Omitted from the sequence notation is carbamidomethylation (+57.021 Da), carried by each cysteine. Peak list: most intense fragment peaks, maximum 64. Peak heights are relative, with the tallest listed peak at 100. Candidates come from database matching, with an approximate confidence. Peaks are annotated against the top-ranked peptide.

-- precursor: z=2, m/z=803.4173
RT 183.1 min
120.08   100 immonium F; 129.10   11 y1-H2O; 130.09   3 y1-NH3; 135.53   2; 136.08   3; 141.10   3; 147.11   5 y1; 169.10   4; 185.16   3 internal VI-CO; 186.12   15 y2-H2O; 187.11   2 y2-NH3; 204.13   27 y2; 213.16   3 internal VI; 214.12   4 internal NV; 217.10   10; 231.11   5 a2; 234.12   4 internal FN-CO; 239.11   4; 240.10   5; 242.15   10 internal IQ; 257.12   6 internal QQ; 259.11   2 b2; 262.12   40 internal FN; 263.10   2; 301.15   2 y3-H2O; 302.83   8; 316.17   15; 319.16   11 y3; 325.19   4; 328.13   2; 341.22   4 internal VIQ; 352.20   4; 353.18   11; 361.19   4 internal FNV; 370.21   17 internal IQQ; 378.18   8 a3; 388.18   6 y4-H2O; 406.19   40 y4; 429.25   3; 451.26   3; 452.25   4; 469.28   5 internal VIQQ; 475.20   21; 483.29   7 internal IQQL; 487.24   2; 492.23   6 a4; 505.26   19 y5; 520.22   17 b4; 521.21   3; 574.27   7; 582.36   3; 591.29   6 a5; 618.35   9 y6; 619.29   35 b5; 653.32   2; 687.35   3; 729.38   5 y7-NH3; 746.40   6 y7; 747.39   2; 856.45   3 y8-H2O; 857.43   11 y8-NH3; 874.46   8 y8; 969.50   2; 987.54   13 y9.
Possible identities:
  [Gln->pyro-Glu]-QFFNVIQQLVSDGK [99%]
Formula: C74H112N18O22; Monoisotopic mass: 1604.8199 Da; Precursor error: +0.1 ppm; Organism: Proteus mirabilis; Measured neutral mass: 1604.820 Da; Order not shown by the fragments: Q1-F2, F3-N4

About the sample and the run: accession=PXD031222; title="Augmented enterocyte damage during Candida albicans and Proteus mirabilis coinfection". The study's record names Candida albicans and Proteus mirabilis HI4320. The sample: strain: HI4320; medium: KBM cell culture medium; treatment: none (unconditioned medium); time: 5 h. Digest: trypsin. Run on Q Exactive HF.